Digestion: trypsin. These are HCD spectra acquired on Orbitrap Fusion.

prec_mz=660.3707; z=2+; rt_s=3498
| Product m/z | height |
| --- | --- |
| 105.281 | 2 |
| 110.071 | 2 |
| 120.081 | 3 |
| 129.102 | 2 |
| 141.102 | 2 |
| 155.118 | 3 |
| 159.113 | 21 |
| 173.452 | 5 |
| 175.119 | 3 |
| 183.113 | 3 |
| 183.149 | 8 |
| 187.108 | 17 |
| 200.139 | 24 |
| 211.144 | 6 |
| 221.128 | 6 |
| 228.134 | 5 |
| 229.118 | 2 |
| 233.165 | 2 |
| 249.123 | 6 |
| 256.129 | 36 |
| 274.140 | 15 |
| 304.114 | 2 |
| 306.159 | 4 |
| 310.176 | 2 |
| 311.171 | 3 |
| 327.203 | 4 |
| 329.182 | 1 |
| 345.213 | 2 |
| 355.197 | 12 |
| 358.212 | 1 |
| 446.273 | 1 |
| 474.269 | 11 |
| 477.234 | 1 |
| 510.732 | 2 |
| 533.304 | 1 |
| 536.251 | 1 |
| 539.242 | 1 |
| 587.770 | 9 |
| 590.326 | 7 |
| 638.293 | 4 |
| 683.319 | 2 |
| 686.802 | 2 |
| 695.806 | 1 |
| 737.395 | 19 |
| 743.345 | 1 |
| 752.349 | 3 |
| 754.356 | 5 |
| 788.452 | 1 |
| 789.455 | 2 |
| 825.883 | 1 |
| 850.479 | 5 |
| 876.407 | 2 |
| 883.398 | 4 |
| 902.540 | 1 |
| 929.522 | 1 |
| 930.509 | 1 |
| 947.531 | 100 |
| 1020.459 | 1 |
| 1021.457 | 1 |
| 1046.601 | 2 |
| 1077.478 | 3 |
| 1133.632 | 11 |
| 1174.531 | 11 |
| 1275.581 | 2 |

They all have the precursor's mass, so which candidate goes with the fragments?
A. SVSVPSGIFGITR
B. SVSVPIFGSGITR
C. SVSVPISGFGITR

Answer B: SVSVPIFGSGITR. Matching the b and y ions to the spectrum gives 9 for A, 12 for B and 10 for C.

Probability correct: 0.99
Ions assigned:
mz,ion
120.081,immonium F
159.113,a2+
175.119,y1+
183.149,internal PI-CO
187.108,b2+
211.144,internal PI
256.129,b3-H2O+
274.140,b3+
355.197,b4-H2O+
358.212,internal PIF
446.273,y4+
474.269,y9++
533.304,y5+
590.326,y6+
737.395,y7+
850.479,y8+
929.522,y9-H2O+
930.509,y9-NH3+
947.531,y9+
1046.601,y10+
1133.632,y11+